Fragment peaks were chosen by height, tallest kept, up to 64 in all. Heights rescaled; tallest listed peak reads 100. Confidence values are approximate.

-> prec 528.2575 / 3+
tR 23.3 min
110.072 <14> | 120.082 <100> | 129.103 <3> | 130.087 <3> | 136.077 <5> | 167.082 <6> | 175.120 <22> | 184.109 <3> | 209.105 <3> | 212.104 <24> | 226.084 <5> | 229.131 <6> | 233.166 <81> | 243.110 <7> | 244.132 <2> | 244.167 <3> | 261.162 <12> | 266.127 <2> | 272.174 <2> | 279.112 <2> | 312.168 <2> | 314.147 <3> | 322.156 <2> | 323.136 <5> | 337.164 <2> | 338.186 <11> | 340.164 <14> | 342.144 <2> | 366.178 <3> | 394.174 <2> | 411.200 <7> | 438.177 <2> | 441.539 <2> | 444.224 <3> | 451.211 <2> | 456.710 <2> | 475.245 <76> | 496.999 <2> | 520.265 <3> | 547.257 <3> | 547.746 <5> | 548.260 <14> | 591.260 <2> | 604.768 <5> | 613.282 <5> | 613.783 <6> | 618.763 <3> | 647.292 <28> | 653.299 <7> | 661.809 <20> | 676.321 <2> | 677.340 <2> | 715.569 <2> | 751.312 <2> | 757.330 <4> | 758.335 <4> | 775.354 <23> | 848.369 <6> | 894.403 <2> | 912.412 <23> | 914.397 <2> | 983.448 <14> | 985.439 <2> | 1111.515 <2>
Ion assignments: 120.082: imm. F; 233.166: a2; 475.245: y3; 647.292: y5; 212.104: PN internal; 775.354: y6; 912.412: y7; 175.120: y1; 661.809: y11 2+; 340.164: PNQ internal; 548.260: PNQAH internal; 983.448: y8; 110.072: imm. H; 261.162: b2; 338.186: y2; 243.110: NQ internal; 411.200: PNQA internal; 653.299: y11-NH3 2+; 613.783: y10 2+ isotope; 136.077: imm. Y; 613.282: y10 2+; 547.746: y9-NH3 2+; 604.768: y10-NH3 2+; 758.335: y6-NH3; 209.105: AH internal; 547.257: y9-H2O 2+; 314.147: NQA internal; 184.109: PN-CO internal; 676.321: PNQAHQ internal; 441.539: y11 3+; 438.177: HQGD internal; 456.710: y7 2+; 894.403: y7-H2O; 337.164: QAH internal; 266.127: HQ internal; 1111.515: y9; 451.211: NQAH internal
Candidate sequences:
  FLPNQAHQGDHYR: 0.99
Modifications: none; Chemical formula: C70H99N23O20; Cleavages seen: 10 of 12; Organism: Homo sapiens

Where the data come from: The origin of the sample is Homo sapiens. Fragmented using HCD.